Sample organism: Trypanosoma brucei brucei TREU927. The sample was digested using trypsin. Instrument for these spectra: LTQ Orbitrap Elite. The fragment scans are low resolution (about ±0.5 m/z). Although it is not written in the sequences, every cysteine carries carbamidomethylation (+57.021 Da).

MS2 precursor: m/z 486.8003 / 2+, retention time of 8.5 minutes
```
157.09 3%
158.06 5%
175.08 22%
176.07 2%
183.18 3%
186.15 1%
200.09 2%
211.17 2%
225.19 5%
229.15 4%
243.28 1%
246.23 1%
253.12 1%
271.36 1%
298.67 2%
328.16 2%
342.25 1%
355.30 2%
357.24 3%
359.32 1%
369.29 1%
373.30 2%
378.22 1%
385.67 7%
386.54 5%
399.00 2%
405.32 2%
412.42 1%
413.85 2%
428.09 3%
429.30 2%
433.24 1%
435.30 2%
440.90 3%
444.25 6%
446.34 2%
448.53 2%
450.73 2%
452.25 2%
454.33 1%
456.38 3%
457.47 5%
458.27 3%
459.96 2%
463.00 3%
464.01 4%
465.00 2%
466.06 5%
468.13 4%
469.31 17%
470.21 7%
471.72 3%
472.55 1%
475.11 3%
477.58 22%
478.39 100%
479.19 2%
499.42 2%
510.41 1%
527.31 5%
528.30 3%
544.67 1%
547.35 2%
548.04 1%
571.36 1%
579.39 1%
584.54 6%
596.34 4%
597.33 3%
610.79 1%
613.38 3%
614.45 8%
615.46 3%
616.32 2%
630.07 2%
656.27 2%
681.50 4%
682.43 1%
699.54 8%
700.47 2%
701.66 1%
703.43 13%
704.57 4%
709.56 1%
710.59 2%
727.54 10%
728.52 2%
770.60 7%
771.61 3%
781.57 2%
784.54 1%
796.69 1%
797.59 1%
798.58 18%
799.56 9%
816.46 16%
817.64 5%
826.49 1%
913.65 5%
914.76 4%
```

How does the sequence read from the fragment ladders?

Precursor: m/z 486.8003; charge: 2+; neutral mass: 971.586 Da.

In the y series, reading runs from the C-terminus and begins at water plus a proton (19.018):
y1 175.08: +156.06 = R
y(n) 446.34: +271.26 = a gap, perhaps D + R
y(n) 703.43: +257.09 = a gap, perhaps A + W, or C(+57.02) + P, or E + K/Q, or R + T
y(n) 816.46: +113.03 = L/I
From the last y ion to the whole peptide (MH+): 156.13 = R

We read the b series from the N-terminus, starting from a proton (1.007):
b(n) 357.24: +356.23 = an open gap
b(n) 614.45: +257.21 = a gap, perhaps A + W, or C(+57.02) + P, or E + K/Q, or R + T
b(n) 727.54: +113.09 = L/I
b(n) 798.58: +71.04 = A
End of the b ladder to MH+ - H2O: 156.00 = R

The complement of y 703.43 lies 87.07 from b 357.24: S
The complement of y 446.34 lies 170.02 from b 357.24: a gap, perhaps A + V, or G + L/I
The complement of y 446.34 lies 87.19 from b 614.45: S

That gives RLS[170.02]SLAR; these steps do not settle the rest. L stands for leucine or isoleucine, which have the same mass.

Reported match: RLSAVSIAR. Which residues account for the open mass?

170.02 Da is AV, whose residues add up to 170.106.
The peptide's calculated mass is 971.588 Da.

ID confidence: 0.99
Fragment matches: 175.08 y1 | 446.34 y4 | 703.43 y7 | 816.46 y8 | 357.24 b3 | 614.45 b6 | 727.54 b7 | 798.58 b8 | 157.09 y1-H2O | 229.15 y2-NH3 | 596.34 b6-H2O | 781.57 b8-NH3 | 699.54 a7 | 477.58 p-H2O++ | 615.46 b6 M+1 | 704.57 y7 M+1 | 728.52 b7 M+1 | 799.56 b8 M+1 | 817.64 y8 M+1